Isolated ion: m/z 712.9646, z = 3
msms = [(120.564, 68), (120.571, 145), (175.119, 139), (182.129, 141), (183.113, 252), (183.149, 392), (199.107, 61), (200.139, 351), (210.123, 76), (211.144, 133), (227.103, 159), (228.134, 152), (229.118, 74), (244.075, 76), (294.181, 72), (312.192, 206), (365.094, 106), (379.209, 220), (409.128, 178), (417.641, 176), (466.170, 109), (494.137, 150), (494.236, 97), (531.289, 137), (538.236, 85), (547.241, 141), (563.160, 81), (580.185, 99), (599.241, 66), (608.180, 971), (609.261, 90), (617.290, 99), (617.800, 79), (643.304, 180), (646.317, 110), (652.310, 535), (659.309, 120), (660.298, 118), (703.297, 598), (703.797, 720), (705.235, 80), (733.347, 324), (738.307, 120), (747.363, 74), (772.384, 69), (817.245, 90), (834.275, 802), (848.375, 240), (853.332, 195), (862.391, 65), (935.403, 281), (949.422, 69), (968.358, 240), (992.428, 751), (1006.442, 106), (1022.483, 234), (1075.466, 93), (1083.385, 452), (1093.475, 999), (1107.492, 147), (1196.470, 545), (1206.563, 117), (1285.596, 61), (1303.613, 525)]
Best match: (+57.02)-C(+57.02)M(+15.99)ENPEPITGSDSDENLR 80% / C(+57.02)M(+15.99)E(+57.02)NPEPITGSDSDENLR 5%
These differ only in where the modification sits.
Observed mass: 2135.872 Da
Assignments for the leading candidate: 1093.48 (y10); 608.18 (b4); 834.28 (b6); 992.43 (y9); 652.31 (y12^2); 1303.61 (y12); 183.15 (int(PI-CO)); 200.14 (int(NL-CO)); 733.35 (y6); 935.40 (y8); 848.38 (y7); 312.19 (int(PIT)); 643.30 (y12-H2O^2); 227.10 (int(PE)); 228.13 (int(NL)); 494.14 (b3); 547.24 (y10^2); 175.12 (y1); 531.29 (y4); 211.14 (int(PI)); 1206.56 (y11); 646.32 (y5); 365.09 (b2); 580.19 (a4); 1075.47 (y10-H2O); 817.25 (b6-NH3); 538.24 (y10-H2O^2); 705.24 (b5); 294.18 (int(PIT-H2O)); 1285.60 (y12-H2O); 199.11 (int(PE-CO))

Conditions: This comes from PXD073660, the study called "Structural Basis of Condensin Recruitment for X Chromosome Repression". Source species: Caenorhabditis elegans. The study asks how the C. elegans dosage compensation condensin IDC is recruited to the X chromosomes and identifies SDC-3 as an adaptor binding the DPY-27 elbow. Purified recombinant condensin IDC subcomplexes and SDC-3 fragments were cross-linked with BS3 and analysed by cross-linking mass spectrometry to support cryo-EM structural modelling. Recorded for this sample: treatment: BS3 cross-linking; dose: 0.5 mM BS3; extract: in-gel trypsin digest of cross-linked bands. The digestion used trypsin. Measured on Orbitrap Ascend.